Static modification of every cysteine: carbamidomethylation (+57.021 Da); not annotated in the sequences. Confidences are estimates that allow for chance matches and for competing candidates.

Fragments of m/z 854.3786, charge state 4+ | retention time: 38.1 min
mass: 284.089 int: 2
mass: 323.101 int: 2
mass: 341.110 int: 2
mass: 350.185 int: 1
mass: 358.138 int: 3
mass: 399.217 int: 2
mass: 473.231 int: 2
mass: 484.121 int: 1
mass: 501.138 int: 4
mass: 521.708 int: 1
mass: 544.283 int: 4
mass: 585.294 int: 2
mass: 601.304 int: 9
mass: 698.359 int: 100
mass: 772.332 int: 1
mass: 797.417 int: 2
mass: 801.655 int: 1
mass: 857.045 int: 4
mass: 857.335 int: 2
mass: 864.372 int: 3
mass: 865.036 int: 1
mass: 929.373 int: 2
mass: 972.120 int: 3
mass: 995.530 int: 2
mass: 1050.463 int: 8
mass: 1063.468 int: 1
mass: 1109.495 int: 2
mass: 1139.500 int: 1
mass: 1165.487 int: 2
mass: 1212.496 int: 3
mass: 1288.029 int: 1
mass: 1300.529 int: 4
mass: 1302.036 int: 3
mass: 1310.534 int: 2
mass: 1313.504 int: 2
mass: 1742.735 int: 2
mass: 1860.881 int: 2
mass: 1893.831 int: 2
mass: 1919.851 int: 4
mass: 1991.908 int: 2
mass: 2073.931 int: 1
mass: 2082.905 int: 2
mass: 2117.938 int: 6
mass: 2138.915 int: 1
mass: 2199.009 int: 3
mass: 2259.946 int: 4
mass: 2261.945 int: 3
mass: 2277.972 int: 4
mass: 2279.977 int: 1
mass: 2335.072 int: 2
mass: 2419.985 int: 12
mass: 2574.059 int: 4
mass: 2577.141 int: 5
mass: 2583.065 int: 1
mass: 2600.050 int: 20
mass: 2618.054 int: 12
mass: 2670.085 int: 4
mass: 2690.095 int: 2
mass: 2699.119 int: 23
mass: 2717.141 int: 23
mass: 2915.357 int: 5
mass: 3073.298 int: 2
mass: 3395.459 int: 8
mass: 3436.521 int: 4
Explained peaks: 544.283: y5, 601.304: y6 +G, 698.359: y7 +P, 797.417: y8 +V, 399.217: y8++, 995.530: y10 +PT, 972.120: y27+++, 1063.468: y30+++ +GGC, 284.089: b3 +EN[Ammonia-loss]G, 341.110: b4 +G, 501.138: b5 +C, 2259.946: b21, 2419.985: b22 +C, 2618.054: b24 +PT, 2717.141: b25 +V, 323.101: b4-H2O, 484.121: b5-NH3, 2600.050: b24-H2O, 1300.529: b24-H2O++, 2699.119: b25-H2O
Sequence: EN[Ammonia-loss]GGCPFLDADKDGVLDKDDDCPTVPGPASNR
Estimated confidence: doubtful, 35%
Alternatives: n/a

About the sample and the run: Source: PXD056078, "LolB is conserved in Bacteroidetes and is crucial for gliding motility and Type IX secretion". Sample source (organism): Flavobacterium johnsoniae. Proteins were cut into peptides with trypsin. Data acquired on timsTOF Pro.